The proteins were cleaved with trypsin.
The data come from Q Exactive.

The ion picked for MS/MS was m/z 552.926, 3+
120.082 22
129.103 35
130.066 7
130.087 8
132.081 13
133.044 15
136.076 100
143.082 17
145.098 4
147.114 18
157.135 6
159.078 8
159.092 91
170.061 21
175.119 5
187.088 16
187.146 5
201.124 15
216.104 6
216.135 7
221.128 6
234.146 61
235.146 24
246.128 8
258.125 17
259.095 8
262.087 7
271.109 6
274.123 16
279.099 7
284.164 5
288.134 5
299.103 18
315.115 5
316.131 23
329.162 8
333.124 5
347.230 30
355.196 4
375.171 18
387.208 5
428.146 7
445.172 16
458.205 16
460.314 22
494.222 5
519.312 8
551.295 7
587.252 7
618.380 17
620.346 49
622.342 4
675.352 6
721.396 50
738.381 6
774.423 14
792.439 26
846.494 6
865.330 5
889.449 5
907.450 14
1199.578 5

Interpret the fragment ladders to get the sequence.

Taking the precursor at m/z 552.926 with its charge of 3+, we get a neutral mass of 1655.756 Da.

y series (read from the C-terminus; start 19.018, water plus a proton):
y1 147.114: +128.096 = K
y2 234.146: +87.032 = S
y3 347.230: +113.084 = L/I
y4 460.314: +113.084 = L/I
y5 620.346: +160.032 = C(+57.02)
y6 721.396: +101.050 = T
y7 792.439: +71.043 = A
y8 907.450: +115.011 = D
The last y ion falls 749.31 short of MH+, which corresponds to a gap, not read here

For the b series, read from the N-terminus and start from a proton (1.007):
b2 143.082: +142.075 = maybe A + A
b3 329.162: +186.080 = W
b4 458.205: +129.043 = E
b5 587.252: +129.047 = E
b7 865.330: +278.078 = a gap that fits D + Y, or M + M(+15.99) (order open)

From b 587.252, y 907.450 and the neutral mass: 163.07 = Y

These singly charged ions give only part of the sequence: [gap 142.075]WEEYDATC[Carbamidomethyl]LLSK. L is written for L/I.

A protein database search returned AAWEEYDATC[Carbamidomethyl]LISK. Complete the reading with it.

- AA: calculated 142.074, observed 142.075
Peptide mass: 1655.750 Da (calculated).

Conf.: secure, 99%
Peak labels: y1-H2O (129.103); y1-NH3 (130.087); immonium C(cam) (133.044); immonium Y (136.076); b2 (143.082); y1 (147.114); immonium W (159.092); IS internal (201.124); y2-H2O (216.135); y2 (234.146); C[Carbamidomethyl]L-CO internal (246.128); AW internal (258.125); EE internal (259.095); TC[Carbamidomethyl] internal (262.087); C[Carbamidomethyl]L internal (274.123); YD internal (279.099); WE-CO internal (288.134); ATC[Carbamidomethyl]-H2O internal (315.115); WE internal (316.131); b3 (329.162); ATC[Carbamidomethyl] internal (333.124); y3 (347.230); TC[Carbamidomethyl]L internal (375.171); C[Carbamidomethyl]LI internal (387.208); WEE internal (445.172); b4 (458.205); y4 (460.314); b5 (587.252); y5 (620.346); y6 (721.396); y7-H2O (774.423); y7 (792.439); b7 (865.330); y8-H2O (889.449); y8 (907.450); y10 (1199.578)